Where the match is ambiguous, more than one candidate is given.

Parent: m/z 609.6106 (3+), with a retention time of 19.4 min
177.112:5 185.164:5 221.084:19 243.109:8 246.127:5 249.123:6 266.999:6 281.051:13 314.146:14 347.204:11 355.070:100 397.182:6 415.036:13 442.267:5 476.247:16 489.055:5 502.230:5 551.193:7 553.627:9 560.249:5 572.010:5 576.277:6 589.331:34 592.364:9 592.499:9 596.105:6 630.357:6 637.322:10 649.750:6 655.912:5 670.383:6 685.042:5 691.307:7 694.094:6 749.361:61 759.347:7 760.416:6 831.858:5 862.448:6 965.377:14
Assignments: 347.20 (y3+) | 476.25 (y4+) | 589.33 (y5+) | 749.36 (y6+) | 862.45 (y7+) | 243.11 (b4+) | 314.15 (b5+) | 691.31 (b8+) | 965.38 (b10+) | 560.25 (y9-NH3++) | 397.18 (b6-H2O+) | 551.19 (internal FEC[Carbamidomethyl]N)
Plausible peptides:
#1 GGAGATFEC[Carbamidomethyl]NIC[Carbamidomethyl]LETAR [99%]
Theoretical neutral mass: 1825.8087 Da
Bond coverage: 8 of 16
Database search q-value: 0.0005
Protein: E3 ubiquitin-protein ligase RNF5 (RNF5, Q99942)
Location: 19-35
Organism: Homo sapiens
Order taken from the database: G1-G4, T6-E8, C9-N10, T15-R17

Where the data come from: The biological material was derived from Homo sapiens. The sample: treatment: vehicle (DMSO). The peptides result from digestion with trypsin. Instrument: Orbitrap Fusion Lumos (fragmentation by HCD).